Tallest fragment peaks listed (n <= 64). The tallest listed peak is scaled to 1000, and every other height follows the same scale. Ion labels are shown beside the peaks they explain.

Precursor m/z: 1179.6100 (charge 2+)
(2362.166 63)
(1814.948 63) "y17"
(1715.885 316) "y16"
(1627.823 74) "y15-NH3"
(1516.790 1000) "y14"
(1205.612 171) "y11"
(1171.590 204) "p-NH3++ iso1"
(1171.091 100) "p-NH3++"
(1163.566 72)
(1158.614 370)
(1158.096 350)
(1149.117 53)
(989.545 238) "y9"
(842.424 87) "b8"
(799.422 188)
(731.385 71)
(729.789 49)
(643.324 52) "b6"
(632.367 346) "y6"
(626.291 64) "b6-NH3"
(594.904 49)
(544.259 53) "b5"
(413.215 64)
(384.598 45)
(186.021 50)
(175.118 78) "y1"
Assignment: (carb)-MPSGKVAQPTITDNKDGTVTVR
Confidence: 0.90
Other possibilities: none in contention
Molecular formula: C98H168N30O35S; Precursor error: +1.9 ppm; Bonds covered: 7 of 21; Order taken from the database: M1-K5, A7-Q8, P9-I11, T12-D13, N14-D16, G17-V21

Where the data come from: Material from Homo sapiens was analysed. Recorded for this sample: material: saphenous vein tissue; clinical group: varicose vein; extract: 4 M guanidine hydrochloride extract. Protease used: trypsin. The peptide ions were fragmented by HCD.